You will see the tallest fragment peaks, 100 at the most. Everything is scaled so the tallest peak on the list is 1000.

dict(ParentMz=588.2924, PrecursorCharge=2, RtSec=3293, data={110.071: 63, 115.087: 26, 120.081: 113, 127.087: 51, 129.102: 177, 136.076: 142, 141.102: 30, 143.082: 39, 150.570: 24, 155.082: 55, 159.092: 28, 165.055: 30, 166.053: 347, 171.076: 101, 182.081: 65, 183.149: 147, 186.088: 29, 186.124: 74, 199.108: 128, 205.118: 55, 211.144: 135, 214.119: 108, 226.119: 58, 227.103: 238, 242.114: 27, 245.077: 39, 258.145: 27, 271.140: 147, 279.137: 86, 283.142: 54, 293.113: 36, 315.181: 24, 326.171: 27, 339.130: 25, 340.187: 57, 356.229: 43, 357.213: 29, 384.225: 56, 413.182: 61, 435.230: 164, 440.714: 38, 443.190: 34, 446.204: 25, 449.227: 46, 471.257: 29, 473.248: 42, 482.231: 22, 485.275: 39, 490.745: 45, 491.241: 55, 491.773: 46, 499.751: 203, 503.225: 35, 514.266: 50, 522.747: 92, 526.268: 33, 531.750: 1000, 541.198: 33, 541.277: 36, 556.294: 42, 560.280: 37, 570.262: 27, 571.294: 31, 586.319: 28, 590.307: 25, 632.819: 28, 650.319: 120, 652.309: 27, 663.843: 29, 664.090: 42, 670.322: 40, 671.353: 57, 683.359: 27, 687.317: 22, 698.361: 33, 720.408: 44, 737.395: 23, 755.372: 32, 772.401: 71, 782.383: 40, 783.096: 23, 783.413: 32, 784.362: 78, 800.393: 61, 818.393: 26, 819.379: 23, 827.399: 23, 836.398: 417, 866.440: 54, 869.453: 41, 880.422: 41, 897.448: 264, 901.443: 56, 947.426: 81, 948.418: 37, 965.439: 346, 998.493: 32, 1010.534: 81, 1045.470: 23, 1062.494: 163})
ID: LPEWKENIM[+15.9949]
Probability correct: 99%
Competing matches: none
Mods: oxidation on M9
Precursor error: +0.9 ppm
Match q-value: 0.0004
Taxon: Homo sapiens
Measured neutral mass: 1174.570 Da
Stretches of unproven order: K5-N7
Peak annotations:
159.09 imm(W)
166.05 y1+
183.15 a2+
199.11 internal PE-CO
211.14 b2+
227.10 internal PE
258.15 internal KE
279.14 y2+
315.18 internal WK
340.19 b3+
413.18 internal PEW
440.71 b7-NH3++
449.23 b7++
485.28 internal KENI
499.75 y8-CH4SO++
522.75 y8-H2O++
526.27 b4+
531.75 y8++
541.28 internal PEWK
556.29 prec-CH4SO++
586.32 y5-CH4SO+
650.32 y5+
670.32 internal PEWKE
772.40 y6-CH4SO+
784.36 internal PEWKEN
818.39 y6-H2O+
819.38 y6-NH3+
836.40 y6+
869.45 a7+
880.42 b7-NH3+
897.45 b7+
901.44 y7-CH4SO+
947.43 y7-H2O+
948.42 y7-NH3+
965.44 y7+
998.49 y8-CH4SO+
1010.53 b8+
1045.47 y8-NH3+
1062.49 y8+

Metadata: The sample comes from Homo sapiens. Experimental condition: extract: HLA-I bound peptides (immunoprecipitation). No protease step here; the peptides were measured undigested. Instrument = Orbitrap Fusion Lumos; fragmentation = HCD.